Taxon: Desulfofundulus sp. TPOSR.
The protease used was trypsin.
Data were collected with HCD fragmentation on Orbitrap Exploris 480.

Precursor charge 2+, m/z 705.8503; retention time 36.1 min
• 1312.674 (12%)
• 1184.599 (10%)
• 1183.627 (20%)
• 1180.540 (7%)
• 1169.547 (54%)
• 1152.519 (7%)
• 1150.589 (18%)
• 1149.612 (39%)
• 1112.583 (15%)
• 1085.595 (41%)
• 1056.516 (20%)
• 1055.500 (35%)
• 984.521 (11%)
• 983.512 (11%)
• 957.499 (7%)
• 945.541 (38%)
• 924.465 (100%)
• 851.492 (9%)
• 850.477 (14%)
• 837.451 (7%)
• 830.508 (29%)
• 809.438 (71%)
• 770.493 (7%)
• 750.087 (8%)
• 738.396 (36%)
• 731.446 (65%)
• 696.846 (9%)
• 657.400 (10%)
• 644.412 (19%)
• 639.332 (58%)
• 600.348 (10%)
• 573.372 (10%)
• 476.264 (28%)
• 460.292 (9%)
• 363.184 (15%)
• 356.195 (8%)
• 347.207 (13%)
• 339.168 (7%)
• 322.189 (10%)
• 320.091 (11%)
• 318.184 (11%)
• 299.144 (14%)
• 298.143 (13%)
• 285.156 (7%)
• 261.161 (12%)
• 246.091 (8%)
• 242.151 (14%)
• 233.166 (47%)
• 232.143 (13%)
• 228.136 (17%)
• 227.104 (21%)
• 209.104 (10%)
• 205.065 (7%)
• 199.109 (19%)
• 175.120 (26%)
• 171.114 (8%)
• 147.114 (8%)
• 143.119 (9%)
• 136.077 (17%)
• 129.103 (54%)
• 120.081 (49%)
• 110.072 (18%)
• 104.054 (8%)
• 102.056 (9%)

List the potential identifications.
AGINMDAVYLMGR
How sure: 99%
Close rivals: none found

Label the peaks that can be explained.
y1 (175.120); y2 (232.143); y3 (363.184); y4 (476.264); y5 (639.332); y6 (738.396); y7 (809.438); y8 (924.465); y9 (1055.500); y10 (1169.547); b3 (242.151); b4 (356.195); y10-NH3 (1152.519); b4-NH3 (339.168); parent-H2O^2+ (696.846); int(GIN) (285.156); immonium M (104.054); immonium Y (136.077)